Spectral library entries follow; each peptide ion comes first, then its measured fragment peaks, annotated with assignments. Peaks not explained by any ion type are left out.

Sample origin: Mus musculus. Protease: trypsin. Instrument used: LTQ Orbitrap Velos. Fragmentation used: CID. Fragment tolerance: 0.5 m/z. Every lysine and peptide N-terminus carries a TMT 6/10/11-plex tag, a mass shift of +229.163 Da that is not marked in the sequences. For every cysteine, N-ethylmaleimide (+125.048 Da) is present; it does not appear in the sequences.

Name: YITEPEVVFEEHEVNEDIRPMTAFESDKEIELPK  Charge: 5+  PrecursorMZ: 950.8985
473.46	4	y2
586.45	2	y3
658.08	12	y7++
736.43	8	b4
737.41	4	b4 13C
821.79	100	y17+++
939.55	4	y6-H2O
962.48	7	b6
963.44	3	b6 13C
974.21	10	y21+++ or y13-H2O++
1061.53	4	b7
1062.88	17	y23+++
1145.22	40	b17++
1148.83	12	y25+++
1160.51	4	b8
1436.71	2	b10
Certainty: 99%

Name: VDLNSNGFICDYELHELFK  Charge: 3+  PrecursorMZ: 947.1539
376.32	33	y1
444.29	17	b2
523.36	29	y2
636.31	58	y3
637.23	21	y3 13C
765.36	69	y4
766.48	28	y4 13C
902.55	53	y5
903.54	33	y5 13C
929.46	36	b7
930.54	24	b7 13C
984.56	15	y13++
1015.71	39	y6
1016.68	21	y6 13C
1029.22	14	b15-H2O++
1038.16	39	b15++
1076.52	24	b8
1144.62	14	y7
1159.49	100	b17++
1189.53	31	b9
1190.53	19	b9 13C
1198.86	40	y17++
1937.79	15	b14
1938.76	18	b14 13C
Certainty: 99%